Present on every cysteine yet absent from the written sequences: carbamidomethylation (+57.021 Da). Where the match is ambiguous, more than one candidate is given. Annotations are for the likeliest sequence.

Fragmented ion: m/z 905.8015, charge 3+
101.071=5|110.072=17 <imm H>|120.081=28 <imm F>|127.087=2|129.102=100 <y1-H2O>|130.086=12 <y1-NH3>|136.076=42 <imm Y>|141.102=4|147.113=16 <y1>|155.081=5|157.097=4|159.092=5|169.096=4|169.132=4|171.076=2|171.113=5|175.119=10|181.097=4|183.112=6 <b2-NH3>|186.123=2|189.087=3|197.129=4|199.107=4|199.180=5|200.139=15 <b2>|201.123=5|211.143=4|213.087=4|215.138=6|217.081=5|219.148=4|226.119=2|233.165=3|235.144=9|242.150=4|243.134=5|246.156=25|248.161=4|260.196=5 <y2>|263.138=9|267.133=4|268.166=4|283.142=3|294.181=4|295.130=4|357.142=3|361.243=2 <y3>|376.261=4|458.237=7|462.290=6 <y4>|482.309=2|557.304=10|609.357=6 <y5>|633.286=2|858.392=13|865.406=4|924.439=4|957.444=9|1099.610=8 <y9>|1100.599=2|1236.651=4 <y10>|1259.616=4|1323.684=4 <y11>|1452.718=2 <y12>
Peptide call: AKSEGTYLNSVIESHTEFIFTTIK
P(correct): 0.90
Modified residues: none
Monoisotopic mass: 2714.3803 Da
Intensity explained: 53%
Bonds covered: 10 of 23
Order not fixed by the main ion series: A1-K2, S3-I12, T16-I19

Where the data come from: Species of origin: Homo sapiens. Experimental condition: strain: primary human umbilical vein endothelial cells (HUVEC); material: cells; extract: nuclear protein fraction; treatment: untreated control; method: Q Exactive, data-dependent label-free. The proteins had been digested by trypsin. MS2 fragmentation method: HCD.